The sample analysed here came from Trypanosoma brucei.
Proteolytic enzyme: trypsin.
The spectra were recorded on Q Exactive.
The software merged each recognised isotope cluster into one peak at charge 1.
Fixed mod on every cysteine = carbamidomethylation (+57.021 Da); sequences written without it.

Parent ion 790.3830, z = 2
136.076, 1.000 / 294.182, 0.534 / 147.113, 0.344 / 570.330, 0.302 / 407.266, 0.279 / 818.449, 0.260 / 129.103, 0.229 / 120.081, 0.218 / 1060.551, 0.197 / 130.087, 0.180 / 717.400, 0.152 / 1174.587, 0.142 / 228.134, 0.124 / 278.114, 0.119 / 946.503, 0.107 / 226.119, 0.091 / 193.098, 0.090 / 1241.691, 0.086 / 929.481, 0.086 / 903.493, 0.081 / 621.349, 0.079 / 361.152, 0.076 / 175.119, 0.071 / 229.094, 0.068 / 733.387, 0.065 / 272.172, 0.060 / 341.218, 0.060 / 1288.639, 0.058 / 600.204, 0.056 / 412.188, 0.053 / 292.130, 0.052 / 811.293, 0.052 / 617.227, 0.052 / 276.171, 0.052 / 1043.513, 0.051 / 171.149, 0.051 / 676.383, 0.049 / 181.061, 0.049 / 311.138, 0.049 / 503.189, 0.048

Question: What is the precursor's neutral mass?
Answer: With 1.00728 as the proton mass, (m/z − 1.00728) × 2 = 1578.751 Da.

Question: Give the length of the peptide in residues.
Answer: A total of 13 residues.

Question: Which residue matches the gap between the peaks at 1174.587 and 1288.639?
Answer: That is a gap of 114.052, so it matches asparagine (N) (residue mass 114.043).

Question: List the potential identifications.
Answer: {"AGYNNNQTFYLFK": "99%"}

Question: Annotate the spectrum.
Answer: y1 147.113, y2 294.182, y3 407.266, y4 570.330, y5 717.400, y6 818.449, y7 946.503, y8 1060.551, y9 1174.587, y10 1288.639, b3 292.130, y1-H2O 129.103, y1-NH3 130.087, y2-H2O 276.171, y7-NH3 929.481, y8-NH3 1043.513, b5-NH3 503.189, b6-NH3 617.227, int NN 229.094, int YN 278.114, int FY 311.138, int TFY 412.188, imm. F 120.081, imm. Y 136.076

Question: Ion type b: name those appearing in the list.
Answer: b3.

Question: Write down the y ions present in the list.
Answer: y1, y2, y3, y4, y5, y6, y7, y8, y9 and y10.

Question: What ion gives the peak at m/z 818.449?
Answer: For m/z 818.449, the assignment is y6: the last 6 residues (TFYLFK), charge 1+.